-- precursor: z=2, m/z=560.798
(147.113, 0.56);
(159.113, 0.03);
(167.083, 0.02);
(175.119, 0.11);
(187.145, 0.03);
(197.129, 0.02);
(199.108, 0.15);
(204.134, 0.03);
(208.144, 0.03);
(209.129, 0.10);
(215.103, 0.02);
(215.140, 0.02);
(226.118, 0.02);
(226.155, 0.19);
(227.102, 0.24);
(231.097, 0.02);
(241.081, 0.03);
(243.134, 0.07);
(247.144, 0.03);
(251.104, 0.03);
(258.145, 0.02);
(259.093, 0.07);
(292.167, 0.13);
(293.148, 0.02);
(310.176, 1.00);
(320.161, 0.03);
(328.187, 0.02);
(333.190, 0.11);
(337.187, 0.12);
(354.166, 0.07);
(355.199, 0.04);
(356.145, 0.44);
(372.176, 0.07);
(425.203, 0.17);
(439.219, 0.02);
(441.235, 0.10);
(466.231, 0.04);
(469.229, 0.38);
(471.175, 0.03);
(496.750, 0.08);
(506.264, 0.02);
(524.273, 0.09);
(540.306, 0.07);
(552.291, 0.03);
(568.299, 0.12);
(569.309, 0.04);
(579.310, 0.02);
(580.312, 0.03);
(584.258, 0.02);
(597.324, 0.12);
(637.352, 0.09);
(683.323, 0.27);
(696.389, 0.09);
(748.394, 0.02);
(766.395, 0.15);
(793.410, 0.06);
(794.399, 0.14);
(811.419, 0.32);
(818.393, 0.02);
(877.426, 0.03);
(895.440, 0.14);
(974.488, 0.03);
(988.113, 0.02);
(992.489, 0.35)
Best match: KPEELVDYK
P(correct): 99%
Also possible: none
Modified residues: none
Bonds covered: 8 of 8
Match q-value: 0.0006
From protein: Nucleoside diphosphate kinase (NME2, A0A9L0SKQ6)
Position in protein: 398-406
Taxon: Equus caballus
Observed mass: 1119.581 Da
Residues the ladder does not order: none
Interpreted peaks:
y1: 147.11
internal-PE-CO: 199.11
b2-H2O: 208.14
b2-NH3: 209.13
internal-VD: 215.10
internal-EL-CO: 215.14
b2: 226.16
internal-PE: 227.10
internal-EE-CO: 231.10
internal-EE-H2O: 241.08
internal-EL: 243.13
internal-EE: 259.09
y2-H2O: 292.17
y2-NH3: 293.15
y2: 310.18
internal-LVD: 328.19
b3-H2O: 337.19
internal-EEL-H2O: 354.17
b3: 355.20
internal-PEE: 356.15
internal-EEL: 372.18
y3: 425.20
y7-H2O++: 439.22
b4-H2O: 466.23
internal-PEEL: 469.23
y8++: 496.75
y4-H2O: 506.26
y4: 524.27
prec-NH3++: 552.29
internal-PEELV: 568.30
b5-H2O: 579.31
b5: 597.32
y5: 637.35
internal-PEELVD: 683.32
b6: 696.39
y6-H2O: 748.39
y6: 766.40
b7-H2O: 793.41
b7-NH3: 794.40
b7: 811.42
y7-H2O: 877.43
y7: 895.44
b8: 974.49
y8: 992.49

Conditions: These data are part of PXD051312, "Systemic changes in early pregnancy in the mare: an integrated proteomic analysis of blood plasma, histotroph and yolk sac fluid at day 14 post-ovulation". The sample was taken from Equus caballus. Digestion: trypsin. The fragments were produced by HCD.